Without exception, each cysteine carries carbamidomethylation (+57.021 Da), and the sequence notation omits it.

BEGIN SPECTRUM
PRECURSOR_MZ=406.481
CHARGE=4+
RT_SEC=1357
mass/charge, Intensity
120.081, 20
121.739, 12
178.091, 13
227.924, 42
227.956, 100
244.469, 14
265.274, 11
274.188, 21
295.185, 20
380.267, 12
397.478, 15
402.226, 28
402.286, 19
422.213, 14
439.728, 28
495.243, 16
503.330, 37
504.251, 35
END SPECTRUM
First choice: ELRVHENEITKVR
Probability correct: 90%
Competing matches: none
Elemental formula: C69H119N23O22 | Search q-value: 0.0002 | Neutral mass: 1621.895 Da
Peak identities: 274.19: y2 | 402.23: parent-NH3^4+ | 402.29: y3 | 439.73: b7^2+ | 495.24: b8-H2O^2+ | 503.33: y4 | 504.25: b8^2+

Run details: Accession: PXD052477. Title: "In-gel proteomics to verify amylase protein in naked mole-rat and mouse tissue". Species listed for the study: Mus musculus and Heterocephalus glaber. Sample conditions: extract: in-gel tryptic digest. Proteins were cut into peptides with trypsin. Which instrument and fragmentation? Orbitrap Exploris 480 and HCD.